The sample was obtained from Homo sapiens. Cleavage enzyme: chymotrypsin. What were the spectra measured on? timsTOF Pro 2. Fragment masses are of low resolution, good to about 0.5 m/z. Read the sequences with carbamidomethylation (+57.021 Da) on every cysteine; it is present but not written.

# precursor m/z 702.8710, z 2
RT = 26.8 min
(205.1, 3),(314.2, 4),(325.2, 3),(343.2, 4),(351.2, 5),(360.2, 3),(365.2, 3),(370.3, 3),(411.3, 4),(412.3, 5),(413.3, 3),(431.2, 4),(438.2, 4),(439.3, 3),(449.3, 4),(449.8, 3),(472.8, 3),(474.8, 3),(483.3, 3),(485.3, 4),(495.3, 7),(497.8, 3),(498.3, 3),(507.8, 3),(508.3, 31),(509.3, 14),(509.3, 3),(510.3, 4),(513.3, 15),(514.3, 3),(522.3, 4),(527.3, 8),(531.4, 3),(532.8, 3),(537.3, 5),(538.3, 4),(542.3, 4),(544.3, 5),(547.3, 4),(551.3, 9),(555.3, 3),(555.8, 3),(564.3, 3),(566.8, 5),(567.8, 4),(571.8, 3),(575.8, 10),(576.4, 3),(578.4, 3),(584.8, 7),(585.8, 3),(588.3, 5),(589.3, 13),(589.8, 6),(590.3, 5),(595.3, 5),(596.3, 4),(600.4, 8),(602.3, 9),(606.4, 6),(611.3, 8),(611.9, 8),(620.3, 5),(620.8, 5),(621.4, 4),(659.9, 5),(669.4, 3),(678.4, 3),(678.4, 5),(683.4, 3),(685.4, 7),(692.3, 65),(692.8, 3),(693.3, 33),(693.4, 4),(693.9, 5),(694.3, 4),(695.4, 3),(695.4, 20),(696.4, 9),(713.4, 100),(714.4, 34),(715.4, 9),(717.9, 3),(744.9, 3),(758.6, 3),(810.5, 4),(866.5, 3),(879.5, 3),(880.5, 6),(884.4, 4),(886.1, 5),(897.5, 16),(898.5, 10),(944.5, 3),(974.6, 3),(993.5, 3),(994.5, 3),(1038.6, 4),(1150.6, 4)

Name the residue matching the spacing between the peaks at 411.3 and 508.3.
A residue mass of 97.1, that of proline (P), matches the observed gap of 97.0.

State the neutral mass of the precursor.
That works out to 1403.727 Da: (m/z − 1.00728) × 2.

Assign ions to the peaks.
411.3 (y4+); 508.3 (y5+); 595.3 (y6+); 692.3 (y7+); 993.5 (y10+); 412.3 (b4+); 513.3 (b5+); 600.4 (b6+); 713.4 (b7+); 810.5 (b8+); 897.5 (b9+); 994.5 (b10+); 495.3 (b5-H2O+); 695.4 (b7-H2O+); 879.5 (b9-H2O+); 880.5 (b9-NH3+); 1150.6 (b12-H2O+); 575.8 (b12-H2O++); 485.3 (a5+); 509.3 (y5+ isotope); 514.3 (b5+ isotope); 714.4 (b7+ isotope); 898.5 (b9+ isotope)

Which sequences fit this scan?
1. SPKVTSIPSPSSAF, probability 0.99

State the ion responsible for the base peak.
You are looking at b7+ at m/z 713.4, which corresponds to the first 7 residues (SPKVTSI), charge 1+.

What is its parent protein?
PDZ and LIM domain protein 5 (PDLIM5, Q96HC4), residues 137 to 150.

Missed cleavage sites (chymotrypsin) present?
None were missed.

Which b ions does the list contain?
b4, b5, b6, b7, b8, b9 and b10.